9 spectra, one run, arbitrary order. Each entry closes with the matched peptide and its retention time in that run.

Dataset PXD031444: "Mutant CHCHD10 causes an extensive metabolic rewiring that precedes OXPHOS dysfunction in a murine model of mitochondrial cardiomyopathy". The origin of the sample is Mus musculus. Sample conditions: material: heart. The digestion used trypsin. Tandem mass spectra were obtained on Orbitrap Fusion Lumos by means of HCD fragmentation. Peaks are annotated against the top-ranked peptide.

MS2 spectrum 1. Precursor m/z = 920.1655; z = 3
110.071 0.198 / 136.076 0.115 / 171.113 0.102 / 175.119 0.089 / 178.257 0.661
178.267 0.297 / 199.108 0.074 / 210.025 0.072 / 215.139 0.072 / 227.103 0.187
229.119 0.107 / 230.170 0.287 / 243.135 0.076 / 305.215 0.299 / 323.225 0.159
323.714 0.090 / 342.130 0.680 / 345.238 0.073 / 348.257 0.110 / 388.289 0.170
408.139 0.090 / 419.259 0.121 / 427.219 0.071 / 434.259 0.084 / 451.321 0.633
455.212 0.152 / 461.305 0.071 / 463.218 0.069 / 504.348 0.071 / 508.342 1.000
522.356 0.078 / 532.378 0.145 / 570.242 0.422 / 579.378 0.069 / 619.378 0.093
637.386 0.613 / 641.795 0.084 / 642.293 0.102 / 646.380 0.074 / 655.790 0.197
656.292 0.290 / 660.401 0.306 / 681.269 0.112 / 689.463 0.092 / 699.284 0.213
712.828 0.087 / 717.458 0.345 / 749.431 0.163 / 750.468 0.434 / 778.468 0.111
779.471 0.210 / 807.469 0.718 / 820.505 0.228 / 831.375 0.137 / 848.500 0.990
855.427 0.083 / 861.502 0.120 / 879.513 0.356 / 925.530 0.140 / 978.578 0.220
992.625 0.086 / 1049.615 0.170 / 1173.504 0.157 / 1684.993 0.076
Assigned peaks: y1 +K(tmtpro) = 451.32; y2 +G = 508.34; y3 +E = 637.39; y4 +I = 750.47; y5 +E = 879.51; y6 +V = 978.58; y7 +A = 1049.62; b2 +VK(tmtpro) = 532.38; b3 2+ +N = 323.71; b4 +A = 717.46; b5 +M = 848.50; b12 2+ = 855.43; y3-H2O = 619.38; y5-H2O = 861.50; a4 = 689.46; a5 = 820.51; int PED = 342.13; int DEY = 408.14; int PEDI = 455.21; int EYAV = 463.22; int PEDID = 570.24; int PEDIDE = 699.28; int K(tmtpro)NAM = 749.43; immonium Y = 136.08; cleaved tag = 305.22
Shortlist:
1. VK(tmtpro)NAMPEDIDEYAVEIEGK(tmtpro), 0.90
Eluted at 73.4 min

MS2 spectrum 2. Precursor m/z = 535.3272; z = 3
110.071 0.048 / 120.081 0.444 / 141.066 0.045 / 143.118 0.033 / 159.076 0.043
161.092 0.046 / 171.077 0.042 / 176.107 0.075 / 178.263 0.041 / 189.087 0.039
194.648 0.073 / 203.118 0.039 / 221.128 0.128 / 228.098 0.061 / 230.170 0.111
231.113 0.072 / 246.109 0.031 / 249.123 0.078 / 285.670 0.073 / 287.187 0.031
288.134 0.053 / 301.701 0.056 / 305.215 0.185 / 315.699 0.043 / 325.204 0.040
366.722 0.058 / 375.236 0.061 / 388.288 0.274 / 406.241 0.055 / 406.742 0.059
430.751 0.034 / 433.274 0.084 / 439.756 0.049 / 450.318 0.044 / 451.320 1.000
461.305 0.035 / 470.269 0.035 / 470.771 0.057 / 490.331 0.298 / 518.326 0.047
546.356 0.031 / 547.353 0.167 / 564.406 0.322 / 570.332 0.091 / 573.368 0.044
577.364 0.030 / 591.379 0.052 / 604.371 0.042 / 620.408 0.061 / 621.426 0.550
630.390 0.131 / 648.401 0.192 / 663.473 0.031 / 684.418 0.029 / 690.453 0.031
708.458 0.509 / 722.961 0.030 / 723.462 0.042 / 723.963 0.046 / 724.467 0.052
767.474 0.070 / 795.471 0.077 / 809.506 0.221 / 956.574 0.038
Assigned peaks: y1 +K(tmtpro) = 451.32; y2 +L = 564.41; y3 +G = 621.43; y4 +S = 708.46; y5 +T = 809.51; y6 +F = 956.57; b2 +GK(tmtpro) = 490.33; b3 +G = 547.35; b4 +T = 648.40; b5 +F = 795.47; y4-H2O = 690.45; b4-H2O = 630.39; b4-H2O 2+ = 315.70; b6-H2O 2+ = 439.76; a4 = 620.41; a5 = 767.47; int GT-H2O = 141.07; int GT = 159.08; int TS-CO = 161.09; int TS-H2O = 171.08; int TS = 189.09; int TF-CO = 221.13; int TSG-H2O = 228.10; int TF-H2O = 231.11; int TSG = 246.11; int TF = 249.12; int K(tmtpro)GT-H2O = 573.37; int K(tmtpro)GT = 591.38; immonium F = 120.08; cleaved tag = 305.22
Shortlist:
1. GK(tmtpro)GTFTSGLK(tmtpro), 0.99
Eluted at 36.0 min

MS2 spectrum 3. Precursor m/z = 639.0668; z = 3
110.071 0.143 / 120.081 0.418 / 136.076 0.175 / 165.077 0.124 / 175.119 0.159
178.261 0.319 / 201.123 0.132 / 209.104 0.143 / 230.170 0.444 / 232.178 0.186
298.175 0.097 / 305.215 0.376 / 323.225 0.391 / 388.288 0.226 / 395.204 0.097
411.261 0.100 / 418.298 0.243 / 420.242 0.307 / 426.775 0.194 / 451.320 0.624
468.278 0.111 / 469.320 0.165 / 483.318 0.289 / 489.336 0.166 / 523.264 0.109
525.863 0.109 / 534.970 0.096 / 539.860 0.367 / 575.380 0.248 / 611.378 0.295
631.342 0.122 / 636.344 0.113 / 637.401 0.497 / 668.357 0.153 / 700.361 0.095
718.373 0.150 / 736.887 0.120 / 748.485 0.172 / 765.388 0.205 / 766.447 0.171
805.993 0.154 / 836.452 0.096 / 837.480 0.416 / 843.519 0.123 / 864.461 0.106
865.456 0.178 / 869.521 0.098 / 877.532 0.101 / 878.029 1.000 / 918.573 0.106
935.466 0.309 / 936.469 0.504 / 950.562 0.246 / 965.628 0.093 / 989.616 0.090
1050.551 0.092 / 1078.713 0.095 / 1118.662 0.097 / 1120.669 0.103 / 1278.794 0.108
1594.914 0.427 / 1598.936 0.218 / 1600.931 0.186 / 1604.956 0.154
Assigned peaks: y1 +K(tmtpro) = 451.32; y2 +W = 637.40; y3 +E = 766.45; y4 +A = 837.48; y5 +L = 950.56; y7 2+ +K(tmtpro)I = 748.49; b1 +(tmtpro)-D = 420.24; b2 2+ +K(tmtpro) = 426.78; b3 +I = 965.63; b3 2+ = 483.32; b4 +L = 1078.71; b4 2+ = 539.86; b5 2+ +A = 575.38; b6 +E = 1278.79; cleaved tag = 305.22
Shortlist:
1. (tmtpro)-DK(tmtpro)ILAEWK(tmtpro), 0.99
Eluted at 64.9 min

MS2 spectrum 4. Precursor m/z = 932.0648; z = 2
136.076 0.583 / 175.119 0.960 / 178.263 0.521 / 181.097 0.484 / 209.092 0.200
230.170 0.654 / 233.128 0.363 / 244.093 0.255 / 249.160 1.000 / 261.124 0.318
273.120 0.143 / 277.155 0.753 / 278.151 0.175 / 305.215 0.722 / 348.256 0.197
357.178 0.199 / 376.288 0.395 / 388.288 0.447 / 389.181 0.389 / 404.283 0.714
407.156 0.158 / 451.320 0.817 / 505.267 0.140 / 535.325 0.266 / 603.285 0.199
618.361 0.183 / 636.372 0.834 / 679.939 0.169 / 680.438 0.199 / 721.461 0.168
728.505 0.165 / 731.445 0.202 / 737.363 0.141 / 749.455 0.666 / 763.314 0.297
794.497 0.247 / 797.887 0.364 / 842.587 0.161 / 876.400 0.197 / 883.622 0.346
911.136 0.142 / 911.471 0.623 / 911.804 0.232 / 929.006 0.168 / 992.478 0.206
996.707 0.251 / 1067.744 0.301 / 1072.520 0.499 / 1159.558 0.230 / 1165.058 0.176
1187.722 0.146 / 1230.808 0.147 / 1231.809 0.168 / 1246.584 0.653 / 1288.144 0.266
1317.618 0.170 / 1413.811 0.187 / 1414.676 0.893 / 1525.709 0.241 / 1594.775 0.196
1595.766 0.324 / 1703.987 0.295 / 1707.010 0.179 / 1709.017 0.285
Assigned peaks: y1 +K(tmtpro) = 451.32; y2 +K(tmtpro) = 883.62; y3 +L = 996.71; y4 +A = 1067.74; y5 +Y = 1230.81; y6 2+ +Q = 679.94; b2 +YL = 277.16; b4 +LD = 505.27; a2 = 249.16; int LDQ = 357.18; int DQY = 407.16; immonium Y = 136.08; cleaved tag = 305.22; y6 2+ isotope = 680.44; y5 isotope = 1231.81
Shortlist:
1. YLLDQYALK(tmtpro)K(tmtpro), 0.99
Eluted at 59.6 min

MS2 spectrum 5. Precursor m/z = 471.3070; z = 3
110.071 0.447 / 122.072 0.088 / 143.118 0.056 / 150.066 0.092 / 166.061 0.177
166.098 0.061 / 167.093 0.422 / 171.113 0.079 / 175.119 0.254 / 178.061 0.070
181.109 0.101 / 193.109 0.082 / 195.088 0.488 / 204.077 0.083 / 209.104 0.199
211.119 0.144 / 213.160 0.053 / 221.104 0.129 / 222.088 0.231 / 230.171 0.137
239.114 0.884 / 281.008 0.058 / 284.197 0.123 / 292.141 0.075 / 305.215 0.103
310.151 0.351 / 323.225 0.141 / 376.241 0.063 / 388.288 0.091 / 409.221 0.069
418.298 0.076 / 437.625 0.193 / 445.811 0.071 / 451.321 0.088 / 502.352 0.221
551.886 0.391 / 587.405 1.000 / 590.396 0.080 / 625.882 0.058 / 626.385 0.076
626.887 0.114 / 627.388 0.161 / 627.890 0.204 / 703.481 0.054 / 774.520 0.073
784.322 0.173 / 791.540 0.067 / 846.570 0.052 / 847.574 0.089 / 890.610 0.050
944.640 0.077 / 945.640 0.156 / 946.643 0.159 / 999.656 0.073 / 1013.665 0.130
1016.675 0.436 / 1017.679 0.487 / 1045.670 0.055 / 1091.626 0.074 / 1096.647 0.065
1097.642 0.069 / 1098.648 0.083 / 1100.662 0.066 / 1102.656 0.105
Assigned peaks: y1 +R = 175.12; y4 +ALK(tmtpro) = 791.54; y5 +V = 890.61; y5 2+ = 445.81; y6 2+ +L = 502.35; y7 2+ +V = 551.89; y8 2+ +A = 587.41; y9 3+ +H = 437.63; b2 +TH = 239.11; b3 +A = 310.15; b4 +V = 409.22; y2-NH3 = 590.40; y3-NH3 = 703.48; y4-NH3 = 774.52; b2-H2O = 221.10; b3-H2O = 292.14; a2 = 211.12; int AV-CO = 143.12; int AV = 171.11; int HA-CO = 181.11; int HA = 209.10; int VL = 213.16; int AVL = 284.20; immonium H = 110.07; cleaved tag = 305.22
Shortlist:
1. THAVLVALK(tmtpro)R, 0.99
Eluted at 27.8 min

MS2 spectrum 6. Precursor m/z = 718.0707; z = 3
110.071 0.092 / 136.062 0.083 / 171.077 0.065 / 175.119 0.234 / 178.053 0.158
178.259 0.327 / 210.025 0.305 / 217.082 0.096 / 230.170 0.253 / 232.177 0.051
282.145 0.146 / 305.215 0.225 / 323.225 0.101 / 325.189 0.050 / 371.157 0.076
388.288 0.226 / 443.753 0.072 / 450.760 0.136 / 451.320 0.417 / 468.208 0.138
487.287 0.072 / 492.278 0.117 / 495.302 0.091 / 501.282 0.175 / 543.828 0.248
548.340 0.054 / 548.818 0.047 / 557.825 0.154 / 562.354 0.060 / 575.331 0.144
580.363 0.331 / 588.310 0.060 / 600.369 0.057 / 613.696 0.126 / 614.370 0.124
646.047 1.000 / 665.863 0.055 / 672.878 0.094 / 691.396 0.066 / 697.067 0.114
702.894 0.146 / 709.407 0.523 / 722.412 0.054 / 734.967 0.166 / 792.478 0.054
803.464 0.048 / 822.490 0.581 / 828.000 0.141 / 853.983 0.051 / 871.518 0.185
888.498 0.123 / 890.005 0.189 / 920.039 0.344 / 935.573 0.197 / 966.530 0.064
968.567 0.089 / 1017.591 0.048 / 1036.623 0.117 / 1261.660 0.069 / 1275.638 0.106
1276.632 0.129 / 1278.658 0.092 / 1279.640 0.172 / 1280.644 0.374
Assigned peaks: y1 +K(tmtpro) = 451.32; y2 +E = 580.36; y3 +E = 709.41; y4 +L = 822.49; y5 +L = 935.57; y6 +T = 1036.62; y7 2+ +K(tmtpro) = 734.97; y8 2+ +D = 792.48; y9 2+ +A = 828.00; y10 2+ +S = 871.52; y11 2+ +P = 920.04; y11 3+ = 613.70; y12 2+ +P = 968.57; y12 3+ = 646.05; b2 +TD = 217.08; b10 2+ = 665.86; b11 2+ +L = 722.41; y2-H2O = 562.35; y3-H2O = 691.40; int PPS = 282.15; int PSAD = 371.16; int PPSAD = 468.21; int PSADK(tmtpro) = 803.46; cleaved tag = 305.22
Shortlist:
1. TDPPSADK(tmtpro)TLLEEK(tmtpro), 0.99
Eluted at 47.6 min

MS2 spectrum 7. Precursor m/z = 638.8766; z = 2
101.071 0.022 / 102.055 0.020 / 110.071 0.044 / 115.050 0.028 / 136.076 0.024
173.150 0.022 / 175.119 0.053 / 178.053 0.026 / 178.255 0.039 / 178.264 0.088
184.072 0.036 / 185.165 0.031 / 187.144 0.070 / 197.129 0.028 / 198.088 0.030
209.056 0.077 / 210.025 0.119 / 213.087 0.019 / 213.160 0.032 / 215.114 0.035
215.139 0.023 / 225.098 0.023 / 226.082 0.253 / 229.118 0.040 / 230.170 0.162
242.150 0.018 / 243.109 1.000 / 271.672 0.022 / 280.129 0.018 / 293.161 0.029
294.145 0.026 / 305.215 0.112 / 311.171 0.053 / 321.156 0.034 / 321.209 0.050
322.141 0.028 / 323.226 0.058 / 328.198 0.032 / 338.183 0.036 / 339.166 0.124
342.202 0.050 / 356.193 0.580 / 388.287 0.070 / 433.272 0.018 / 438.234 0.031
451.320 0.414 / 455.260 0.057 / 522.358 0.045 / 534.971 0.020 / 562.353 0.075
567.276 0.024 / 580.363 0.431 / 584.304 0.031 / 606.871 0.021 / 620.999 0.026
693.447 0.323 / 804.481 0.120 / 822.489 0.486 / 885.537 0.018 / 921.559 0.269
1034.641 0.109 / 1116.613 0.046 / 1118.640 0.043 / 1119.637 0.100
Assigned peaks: y1 +K(tmtpro) = 451.32; y2 +E = 580.36; y3 +I = 693.45; y4 +E = 822.49; y5 +V = 921.56; y6 +L = 1034.64; b2 +NQ = 243.11; b3 +L = 356.19; b4 +V = 455.26; b5 +E = 584.30; y2-H2O = 562.35; y4-H2O = 804.48; b2-H2O = 225.10; b2-NH3 = 226.08; b3-H2O = 338.18; b3-NH3 = 339.17; b4-NH3 = 438.23; b5-NH3 = 567.28; a2 = 215.11; a3 = 328.20; int LV-CO = 185.17; int LV = 213.16; int VE = 229.12; int QL = 242.15; int LVE = 342.20; immonium Q = 101.07; immonium E = 102.06; cleaved tag = 305.22
Shortlist:
1. NQLVEIEK(tmtpro), 0.99
Eluted at 41.9 min

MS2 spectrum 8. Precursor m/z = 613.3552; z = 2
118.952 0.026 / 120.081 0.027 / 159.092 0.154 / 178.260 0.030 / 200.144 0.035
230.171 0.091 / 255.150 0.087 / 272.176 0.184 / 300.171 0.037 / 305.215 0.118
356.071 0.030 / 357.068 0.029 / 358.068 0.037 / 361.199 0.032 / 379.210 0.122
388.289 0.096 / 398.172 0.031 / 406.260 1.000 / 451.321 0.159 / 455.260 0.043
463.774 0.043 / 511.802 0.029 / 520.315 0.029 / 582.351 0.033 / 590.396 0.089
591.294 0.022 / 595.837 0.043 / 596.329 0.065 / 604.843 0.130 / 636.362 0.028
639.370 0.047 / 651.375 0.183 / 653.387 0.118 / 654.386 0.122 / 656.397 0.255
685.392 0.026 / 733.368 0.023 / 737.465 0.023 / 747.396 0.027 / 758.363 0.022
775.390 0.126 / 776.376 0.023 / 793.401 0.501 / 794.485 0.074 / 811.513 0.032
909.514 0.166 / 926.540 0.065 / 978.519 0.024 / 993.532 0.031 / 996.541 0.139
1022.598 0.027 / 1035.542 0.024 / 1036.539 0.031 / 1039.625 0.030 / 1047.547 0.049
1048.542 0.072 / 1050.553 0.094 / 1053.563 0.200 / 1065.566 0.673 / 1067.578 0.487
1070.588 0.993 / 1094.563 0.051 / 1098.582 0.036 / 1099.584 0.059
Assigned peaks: y1 +K(tmtpro) = 451.32; y4 +GFR = 811.51; y4 2+ = 406.26; y5 +D = 926.54; y5 2+ = 463.77; y6 +L = 1039.63; y6 2+ = 520.32; b2 +WL = 300.17; b6 = 775.39; y2-NH3 = 590.40; y3-NH3 = 737.47; y4-NH3 = 794.49; y5-NH3 = 909.51; y5-NH3 2+ = 455.26; y6-NH3 = 1022.60; y6-NH3 2+ = 511.80; b6-NH3 = 758.36; a2 = 272.18; a6 = 747.40; precursor-NH3 2+ = 604.84; int GFR = 361.20; immonium F = 120.08; immonium W = 159.09; cleaved tag = 305.22
Shortlist:
1. WLDGFRK(tmtpro), 0.85
Eluted at 45.9 min

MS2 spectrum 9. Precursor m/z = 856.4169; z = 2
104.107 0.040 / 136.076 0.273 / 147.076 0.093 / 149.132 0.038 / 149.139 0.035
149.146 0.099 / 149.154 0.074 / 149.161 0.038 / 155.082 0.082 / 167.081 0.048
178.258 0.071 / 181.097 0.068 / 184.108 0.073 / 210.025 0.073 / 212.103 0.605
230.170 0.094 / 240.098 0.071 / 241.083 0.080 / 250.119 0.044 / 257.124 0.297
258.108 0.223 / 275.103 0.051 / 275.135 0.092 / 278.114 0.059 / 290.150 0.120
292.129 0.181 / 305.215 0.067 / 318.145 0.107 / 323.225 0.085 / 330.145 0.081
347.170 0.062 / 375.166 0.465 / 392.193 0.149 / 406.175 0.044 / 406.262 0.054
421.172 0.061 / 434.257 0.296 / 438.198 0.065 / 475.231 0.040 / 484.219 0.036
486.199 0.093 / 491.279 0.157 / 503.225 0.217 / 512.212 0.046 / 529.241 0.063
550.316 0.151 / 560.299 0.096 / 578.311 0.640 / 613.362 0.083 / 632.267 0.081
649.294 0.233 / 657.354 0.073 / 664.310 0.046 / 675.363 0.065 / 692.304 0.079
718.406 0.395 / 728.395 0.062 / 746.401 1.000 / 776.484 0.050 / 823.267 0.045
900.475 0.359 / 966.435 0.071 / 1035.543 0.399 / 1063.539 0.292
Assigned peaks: y1 +Q = 147.08; y2 +Q = 275.14; y3 +Y = 438.20; y5 +PN = 649.29; y8 +PGY = 966.44; b1 +(tmtpro)-E = 434.26; b2 +G = 491.28; b3 +S = 578.31; b4 +P = 675.36; b5 +A = 746.40; b7 +PG = 900.48; b8 +Y = 1063.54; y2-H2O = 257.12; y2-NH3 = 258.11; y3-NH3 = 421.17; y5-NH3 = 632.27; b3-H2O = 560.30; b4-H2O = 657.35; b5-H2O = 728.40; a1 = 406.26; a3 = 550.32; a5 = 718.41; a8 = 1035.54; int PG = 155.08; int PN-CO = 184.11; int PN = 212.10; int NY-CO = 250.12; int NY = 278.11; int YQ = 292.13; int PGY = 318.15; int YPN = 375.17; int NYQ = 406.18; int PNYQ = 503.23; int PGYPN = 529.24; int PGYPNY = 692.30; immonium Y = 136.08; cleaved tag = 305.22
Shortlist:
1. (tmtpro)-EGSPAPGYPNYQQ, 0.99
Eluted at 34.2 min